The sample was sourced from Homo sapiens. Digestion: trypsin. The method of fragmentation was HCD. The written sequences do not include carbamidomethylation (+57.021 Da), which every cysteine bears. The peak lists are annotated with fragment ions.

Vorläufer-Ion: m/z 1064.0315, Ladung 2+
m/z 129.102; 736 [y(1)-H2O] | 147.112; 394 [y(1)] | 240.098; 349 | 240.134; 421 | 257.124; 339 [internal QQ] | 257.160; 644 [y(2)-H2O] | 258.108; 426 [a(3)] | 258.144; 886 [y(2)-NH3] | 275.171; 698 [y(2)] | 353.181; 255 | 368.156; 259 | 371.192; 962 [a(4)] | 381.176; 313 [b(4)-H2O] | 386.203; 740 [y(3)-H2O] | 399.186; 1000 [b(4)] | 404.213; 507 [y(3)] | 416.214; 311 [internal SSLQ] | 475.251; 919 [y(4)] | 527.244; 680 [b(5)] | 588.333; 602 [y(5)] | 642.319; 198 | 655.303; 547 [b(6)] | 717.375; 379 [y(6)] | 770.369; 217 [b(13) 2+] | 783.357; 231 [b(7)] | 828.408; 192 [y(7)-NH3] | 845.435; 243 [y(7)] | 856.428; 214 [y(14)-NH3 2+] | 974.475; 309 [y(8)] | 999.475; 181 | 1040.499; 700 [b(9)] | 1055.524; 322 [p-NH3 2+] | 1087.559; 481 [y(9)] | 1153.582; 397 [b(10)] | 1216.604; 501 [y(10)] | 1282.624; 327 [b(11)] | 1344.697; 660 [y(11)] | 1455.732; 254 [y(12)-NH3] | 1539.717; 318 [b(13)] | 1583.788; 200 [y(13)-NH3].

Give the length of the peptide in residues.
18 residues in total.

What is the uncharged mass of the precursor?
By the relation M = (m/z − 1.00728) × 2, M is 2126.048 Da.

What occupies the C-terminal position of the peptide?
Lysine, symbol K.

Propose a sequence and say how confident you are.
[-17.0265]-QSSLQQQKELEQELAEQK - almost certain, 99%

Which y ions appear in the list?
y1, y2, y3, y4, y5, y6, y7, y8, y9, y10 and y11.